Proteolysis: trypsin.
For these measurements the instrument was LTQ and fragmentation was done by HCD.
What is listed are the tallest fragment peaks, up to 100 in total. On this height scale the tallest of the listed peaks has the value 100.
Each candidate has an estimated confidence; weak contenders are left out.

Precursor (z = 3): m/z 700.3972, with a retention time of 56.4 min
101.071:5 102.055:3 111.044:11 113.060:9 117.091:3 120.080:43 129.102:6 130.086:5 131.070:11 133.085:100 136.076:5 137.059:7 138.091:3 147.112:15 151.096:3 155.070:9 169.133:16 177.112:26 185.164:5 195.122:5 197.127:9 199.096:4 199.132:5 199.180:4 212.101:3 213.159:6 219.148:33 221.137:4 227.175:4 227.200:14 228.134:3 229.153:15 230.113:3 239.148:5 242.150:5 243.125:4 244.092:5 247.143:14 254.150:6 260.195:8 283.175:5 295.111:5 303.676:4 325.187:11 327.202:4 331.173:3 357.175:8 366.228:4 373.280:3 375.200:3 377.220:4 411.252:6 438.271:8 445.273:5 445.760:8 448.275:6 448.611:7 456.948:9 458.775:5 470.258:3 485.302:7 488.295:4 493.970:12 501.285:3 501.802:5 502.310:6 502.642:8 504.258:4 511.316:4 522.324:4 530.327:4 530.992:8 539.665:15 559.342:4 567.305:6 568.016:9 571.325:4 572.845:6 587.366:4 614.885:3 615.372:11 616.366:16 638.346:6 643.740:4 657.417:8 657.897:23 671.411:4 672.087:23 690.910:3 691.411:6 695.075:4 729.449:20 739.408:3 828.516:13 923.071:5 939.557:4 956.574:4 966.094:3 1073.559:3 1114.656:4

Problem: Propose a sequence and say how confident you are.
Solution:
- VFPVGAIEATGTQVLDQILK, 0.99

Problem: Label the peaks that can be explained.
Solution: F immonium 120.080 | a(2) 219.148 | y(6) 729.449 | y(5) 616.366 | y(1) 147.112 | b(2) 247.143 | y(7) 828.516 | int PVGA 325.187 | int PVGAI 438.271 | y(2) 260.195 | int LDQ 357.175 | int PVG 254.150 | y(1)-18 129.102 | int GAI 242.150 | y(1)-17 130.086 | Q immonium 101.071 | y(8) 956.574 | y(8)-17 939.557 | b(6) 571.325 | int ATG-18 212.101 | int ATG 230.113 | E immonium 102.055 | int LDQI 470.258 | y(3) 373.280 | int VGA 228.134